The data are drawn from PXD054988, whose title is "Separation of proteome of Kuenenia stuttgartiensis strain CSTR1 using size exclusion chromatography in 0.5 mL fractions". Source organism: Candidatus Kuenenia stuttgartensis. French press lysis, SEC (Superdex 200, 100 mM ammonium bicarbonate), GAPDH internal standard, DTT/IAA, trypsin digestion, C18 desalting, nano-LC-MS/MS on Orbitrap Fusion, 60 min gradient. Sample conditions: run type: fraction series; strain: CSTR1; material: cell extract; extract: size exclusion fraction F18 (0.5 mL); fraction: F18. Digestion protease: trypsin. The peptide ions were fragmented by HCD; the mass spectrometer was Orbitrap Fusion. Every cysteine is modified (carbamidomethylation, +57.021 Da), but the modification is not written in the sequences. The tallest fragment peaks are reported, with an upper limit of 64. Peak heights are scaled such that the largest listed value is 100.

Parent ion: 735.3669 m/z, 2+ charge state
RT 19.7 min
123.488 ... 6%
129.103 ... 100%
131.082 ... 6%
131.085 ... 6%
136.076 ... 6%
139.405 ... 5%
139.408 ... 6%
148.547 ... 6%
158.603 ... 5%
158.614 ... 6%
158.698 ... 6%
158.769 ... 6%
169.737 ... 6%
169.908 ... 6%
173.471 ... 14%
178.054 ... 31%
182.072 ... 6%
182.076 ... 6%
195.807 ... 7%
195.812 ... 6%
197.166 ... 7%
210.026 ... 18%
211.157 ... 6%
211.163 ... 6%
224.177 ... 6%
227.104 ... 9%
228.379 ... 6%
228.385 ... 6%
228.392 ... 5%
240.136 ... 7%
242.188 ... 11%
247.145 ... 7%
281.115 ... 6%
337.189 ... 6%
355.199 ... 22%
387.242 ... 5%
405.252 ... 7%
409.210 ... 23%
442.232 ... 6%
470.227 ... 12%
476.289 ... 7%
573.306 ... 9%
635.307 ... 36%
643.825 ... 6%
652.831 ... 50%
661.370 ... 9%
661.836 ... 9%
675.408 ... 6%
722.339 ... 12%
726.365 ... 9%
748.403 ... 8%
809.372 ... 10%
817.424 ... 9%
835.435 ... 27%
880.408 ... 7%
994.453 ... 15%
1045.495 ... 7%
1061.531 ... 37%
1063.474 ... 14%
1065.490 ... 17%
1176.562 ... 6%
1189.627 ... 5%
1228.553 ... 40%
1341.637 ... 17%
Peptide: KLYANASSPEKDF
Reliability: confident, 99%
Alternatives: n/a
Molecular formula: C66H100N16O22
Explained intensity: 56%
Protein's organism: Kuenenia stuttgartiensis
Ions assigned: 652.831 b(12)++, 1228.553 y(11)+, 1061.531 b(10)+, 635.307 y(5)+, 835.435 b(8)+, 409.210 y(3)+, 355.199 int PEK, 1065.490 y(10)+, 1341.637 y(12)+, 994.453 y(9)+, 470.227 int PEKD, 722.339 y(6)+, 242.188 b(2)+, 809.372 y(7)+, 573.306 b(5)-NH3+, 817.424 b(8)-H2O+, 726.365 precursor-H2O++, 227.104 int PE, 661.370 b(6)+, 748.403 b(7)+, 476.289 b(4)+, 880.408 y(8)+, 405.252 b(3)+, 442.232 int SPEK, 224.177 b(2)-H2O+, 643.825 b(12)-H2O++, 281.115 y(2)+, 337.189 int PEK-H2O, 136.076 immonium Y, 1189.627 b(11)+, 387.242 b(3)-H2O+